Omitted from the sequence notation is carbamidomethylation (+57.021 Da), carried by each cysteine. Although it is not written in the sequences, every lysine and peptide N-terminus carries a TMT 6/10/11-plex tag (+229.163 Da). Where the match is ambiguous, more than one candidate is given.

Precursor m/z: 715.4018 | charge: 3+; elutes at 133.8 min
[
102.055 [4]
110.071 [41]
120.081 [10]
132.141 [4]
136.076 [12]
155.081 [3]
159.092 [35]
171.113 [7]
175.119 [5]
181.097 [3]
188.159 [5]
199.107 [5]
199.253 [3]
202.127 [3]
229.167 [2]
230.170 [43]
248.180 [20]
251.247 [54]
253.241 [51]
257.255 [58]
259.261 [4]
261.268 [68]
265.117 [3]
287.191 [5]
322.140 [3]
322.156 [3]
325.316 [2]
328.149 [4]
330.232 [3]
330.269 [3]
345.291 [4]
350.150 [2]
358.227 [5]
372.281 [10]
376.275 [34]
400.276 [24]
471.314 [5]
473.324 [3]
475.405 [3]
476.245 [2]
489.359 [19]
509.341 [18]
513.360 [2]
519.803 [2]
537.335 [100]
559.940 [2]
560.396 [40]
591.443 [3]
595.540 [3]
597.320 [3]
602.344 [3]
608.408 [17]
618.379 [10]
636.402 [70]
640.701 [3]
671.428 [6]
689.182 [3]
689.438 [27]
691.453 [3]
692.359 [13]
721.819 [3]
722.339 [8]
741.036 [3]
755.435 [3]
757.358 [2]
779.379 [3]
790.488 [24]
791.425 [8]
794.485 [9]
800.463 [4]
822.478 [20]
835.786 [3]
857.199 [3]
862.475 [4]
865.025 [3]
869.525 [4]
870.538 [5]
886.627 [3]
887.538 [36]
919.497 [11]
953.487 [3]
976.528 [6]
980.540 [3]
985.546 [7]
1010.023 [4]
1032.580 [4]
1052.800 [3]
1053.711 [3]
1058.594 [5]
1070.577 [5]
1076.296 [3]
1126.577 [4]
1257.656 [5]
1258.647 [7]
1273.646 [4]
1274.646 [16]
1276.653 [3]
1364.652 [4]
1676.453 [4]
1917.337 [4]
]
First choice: GLHVWYTGNPTEALK
Estimated confidence: 99%
Chemical formula: C94[13C]8H156N22[15N]2O26
Calculated mass: 2143.1832 Da
Intensity explained: 56%
Cleavages seen: 13 of 14
Precursor neutral mass: 2143.184 Da
Stretches of unproven order: G8-N9
Interpreted peaks:
102.055	imm E
110.071	imm H
136.076	imm Y
159.092	imm W
171.113	PT-CO internal
181.097	PT-H2O internal
199.107	PT internal
230.170	whole tag
265.117	YT internal
287.191	b1
322.140	YTG internal
322.156	WY-CO internal
328.149	PTE internal
350.150	WY internal
372.281	a2
376.275	y1
400.276	b2
489.359	y2
509.341	a3
537.335	b3
560.396	y3
608.408	a4
636.402	b4
671.428	y4-H2O
689.438	y4
790.488	y5
794.485	a5
822.478	b5
869.525	y6-H2O
887.538	y6
985.546	b6
1058.594	y8
1257.656	b9

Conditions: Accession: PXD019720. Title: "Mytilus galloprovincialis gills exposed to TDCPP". Sample species: Mytilus galloprovincialis. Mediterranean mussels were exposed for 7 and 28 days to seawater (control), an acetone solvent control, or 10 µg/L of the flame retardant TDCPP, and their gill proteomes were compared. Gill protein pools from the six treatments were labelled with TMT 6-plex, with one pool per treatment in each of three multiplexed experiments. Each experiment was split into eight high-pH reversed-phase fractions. Sample details: run type: fraction series; material: gills; mixed conditions: control, solvent control (acetone) and TDCPP 10 µg/L at 7 and 28 days; extract: high pH reversed-phase peptide fraction; fraction: fraction 7. The enzyme used for digestion was trypsin. Measured on LTQ Orbitrap Elite.